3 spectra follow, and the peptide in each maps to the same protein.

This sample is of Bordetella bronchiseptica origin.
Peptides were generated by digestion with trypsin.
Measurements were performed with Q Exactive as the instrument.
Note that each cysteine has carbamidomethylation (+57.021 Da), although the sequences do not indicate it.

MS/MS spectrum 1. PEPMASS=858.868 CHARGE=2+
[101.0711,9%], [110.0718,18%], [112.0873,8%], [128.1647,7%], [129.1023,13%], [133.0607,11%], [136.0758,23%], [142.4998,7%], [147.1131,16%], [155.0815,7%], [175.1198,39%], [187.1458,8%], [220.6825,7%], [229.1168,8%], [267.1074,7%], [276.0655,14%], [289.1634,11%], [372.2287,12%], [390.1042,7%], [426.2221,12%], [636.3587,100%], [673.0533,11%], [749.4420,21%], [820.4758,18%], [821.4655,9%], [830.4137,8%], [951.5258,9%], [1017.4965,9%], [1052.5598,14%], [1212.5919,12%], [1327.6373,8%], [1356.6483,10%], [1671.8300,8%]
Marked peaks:
- y1, 175.12
- y2, 289.16
- y3, 426.22
- y5, 636.36
- y6, 749.44
- y7, 820.48
- y8, 951.53
- y9, 1052.56
- y10, 1212.59
- y11, 1327.64
- b2, 276.07
- b3, 390.10
- H immonium, 110.07
- R-NH3 immonium, 112.09
Top hit: DCNDCTMAIPLHNR (99%)

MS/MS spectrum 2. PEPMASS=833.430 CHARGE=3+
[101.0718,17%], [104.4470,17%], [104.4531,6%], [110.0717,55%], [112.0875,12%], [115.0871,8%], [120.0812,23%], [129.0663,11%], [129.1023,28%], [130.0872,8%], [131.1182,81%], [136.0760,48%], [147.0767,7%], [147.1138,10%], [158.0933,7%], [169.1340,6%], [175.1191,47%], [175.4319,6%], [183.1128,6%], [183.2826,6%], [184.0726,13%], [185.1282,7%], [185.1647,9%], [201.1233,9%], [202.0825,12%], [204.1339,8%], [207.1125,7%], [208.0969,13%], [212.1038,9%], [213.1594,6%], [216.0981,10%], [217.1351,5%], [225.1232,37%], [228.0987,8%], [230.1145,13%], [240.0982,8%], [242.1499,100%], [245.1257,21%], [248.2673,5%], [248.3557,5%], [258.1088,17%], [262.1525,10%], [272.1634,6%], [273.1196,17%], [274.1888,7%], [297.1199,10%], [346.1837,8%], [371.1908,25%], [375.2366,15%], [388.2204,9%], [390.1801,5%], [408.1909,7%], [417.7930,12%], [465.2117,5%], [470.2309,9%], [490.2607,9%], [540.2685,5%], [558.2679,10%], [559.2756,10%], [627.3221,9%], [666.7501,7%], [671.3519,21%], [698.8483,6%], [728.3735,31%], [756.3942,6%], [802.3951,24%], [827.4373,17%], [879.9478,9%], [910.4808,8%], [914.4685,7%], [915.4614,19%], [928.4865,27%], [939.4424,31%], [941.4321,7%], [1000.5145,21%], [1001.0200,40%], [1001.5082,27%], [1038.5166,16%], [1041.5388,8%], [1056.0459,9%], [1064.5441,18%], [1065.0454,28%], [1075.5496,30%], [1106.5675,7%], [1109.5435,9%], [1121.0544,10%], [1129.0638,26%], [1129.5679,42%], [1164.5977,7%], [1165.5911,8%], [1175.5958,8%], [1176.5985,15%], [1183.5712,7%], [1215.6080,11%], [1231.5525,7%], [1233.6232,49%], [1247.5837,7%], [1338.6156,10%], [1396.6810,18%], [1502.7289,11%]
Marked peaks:
- y1, 175.12
- y4, 558.27
- y5, 671.35
- y6, 802.40
- y7, 939.44
- y7^2, 470.23
- y8, 1038.52
- y9, 1109.54
- y15^2, 879.95
- y16^2, 915.46
- y18^2, 1000.51
- y19^2, 1064.54
- y20^2, 1129.06
- b2, 242.15
- b3, 371.19
- b17^2, 914.47
- y1-NH3, 158.09
- y19-NH3^2, 1056.05
- b2-NH3, 225.12
- b9-H2O^2, 490.26
- precursor-H2O^3, 827.44
- Q immonium, 101.07
- H immonium, 110.07
- R-NH3 immonium, 112.09
- Y immonium, 136.08
- y18^2+i, 1001.02
- y19^2+i, 1065.05
- y20^2+i, 1129.57
Top hit: LQEQGIATRPGTHAVHMLGYYR (99%)

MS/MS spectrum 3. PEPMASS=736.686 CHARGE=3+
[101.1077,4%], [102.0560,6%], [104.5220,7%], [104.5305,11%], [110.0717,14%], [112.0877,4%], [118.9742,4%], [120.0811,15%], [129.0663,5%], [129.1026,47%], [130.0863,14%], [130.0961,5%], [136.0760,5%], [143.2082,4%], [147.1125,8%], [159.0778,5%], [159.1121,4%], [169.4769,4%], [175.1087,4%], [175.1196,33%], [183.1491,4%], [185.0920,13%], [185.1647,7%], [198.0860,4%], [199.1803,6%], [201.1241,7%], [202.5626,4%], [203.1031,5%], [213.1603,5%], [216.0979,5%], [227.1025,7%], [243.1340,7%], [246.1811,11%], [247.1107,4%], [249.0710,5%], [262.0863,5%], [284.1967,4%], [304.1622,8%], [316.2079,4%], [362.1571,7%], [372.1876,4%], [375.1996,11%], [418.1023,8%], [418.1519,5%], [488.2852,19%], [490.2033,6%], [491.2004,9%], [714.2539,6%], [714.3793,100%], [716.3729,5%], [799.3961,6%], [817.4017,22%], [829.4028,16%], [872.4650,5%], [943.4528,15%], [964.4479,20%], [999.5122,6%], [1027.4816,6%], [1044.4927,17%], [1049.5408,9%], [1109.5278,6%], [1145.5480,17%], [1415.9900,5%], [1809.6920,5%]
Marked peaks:
- y1, 175.12
- y2, 304.16
- y3, 375.20
- y4, 488.29
- y6, 714.38
- y7, 829.40
- y8, 943.45
- y9, 1044.49
- y10, 1145.55
- b9, 817.40
- b10, 964.45
- y9-NH3, 1027.48
- b8-NH3^2, 372.19
- b9-H2O, 799.40
- b11-CH4SO, 999.51
- a1, 101.11
- TG internal, 159.08
- TT-CO internal, 175.11
- TT-H2O internal, 185.09
- TN-H2O internal, 198.09
- VT internal, 201.12
- TT internal, 203.10
- TN internal, 216.10
- PE internal, 227.10
- EL internal, 243.13
- M(ox)V internal, 247.11
- GGM(ox) internal, 262.09
- E immonium, 102.06
- R-NH3 immonium, 112.09
Top hit: KSVTTGEGGM(ox)VTTNDPELAER (99%)

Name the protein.
Spore coat polysaccharide biosynthesis protein SpsC (L490_4979, A0ABR4RGK5).

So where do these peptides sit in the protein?
KSVTTGEGGMVTTNDPELAER (187-207), LQEQGIATRPGTHAVHMLGYYR (319-340), DCNDCTMAIPLHNR (355-368).

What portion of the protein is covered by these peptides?
Sequence coverage: 57/386 residues, 15%.